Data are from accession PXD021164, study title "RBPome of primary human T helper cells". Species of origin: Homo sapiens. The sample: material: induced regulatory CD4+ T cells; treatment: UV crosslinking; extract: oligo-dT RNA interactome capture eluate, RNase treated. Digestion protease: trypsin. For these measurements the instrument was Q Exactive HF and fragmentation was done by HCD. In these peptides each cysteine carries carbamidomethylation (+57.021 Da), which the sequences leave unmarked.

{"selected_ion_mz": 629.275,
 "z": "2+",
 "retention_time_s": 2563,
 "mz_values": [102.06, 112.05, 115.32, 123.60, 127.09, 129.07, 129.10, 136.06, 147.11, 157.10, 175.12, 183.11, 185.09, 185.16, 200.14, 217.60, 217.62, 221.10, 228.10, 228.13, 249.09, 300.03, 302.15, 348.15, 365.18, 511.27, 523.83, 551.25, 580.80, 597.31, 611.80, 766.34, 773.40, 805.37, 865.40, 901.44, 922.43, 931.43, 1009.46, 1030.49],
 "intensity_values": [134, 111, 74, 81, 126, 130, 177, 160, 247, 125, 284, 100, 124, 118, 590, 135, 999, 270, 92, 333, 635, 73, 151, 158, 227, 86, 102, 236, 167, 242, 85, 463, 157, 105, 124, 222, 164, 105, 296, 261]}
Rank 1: M[Oxidation]TSGVSQGEW[Dioxidation]K
Est. probability: 90%
Modifications: oxidation on M1 and dioxidation on W10
Chemical formula: C51H80N14O21S
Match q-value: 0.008
Order taken from the database: M1-T2, S6-Q7, G8-E9
Fragment ions: 147.11 (y1 +K); 365.18 (y2 +W[Dioxidation]); 551.25 (y4 +GE); 766.34 (y6 +SQ); 865.40 (y7 +V); 922.43 (y8 +G); 1009.46 (y9 +S); 249.09 (b2 +M[Oxidation]T); 129.10 (y1-H2O); 348.15 (y2-NH3); 185.09 (b2-CH4SO); 221.10 (a2); 102.06 (E immonium)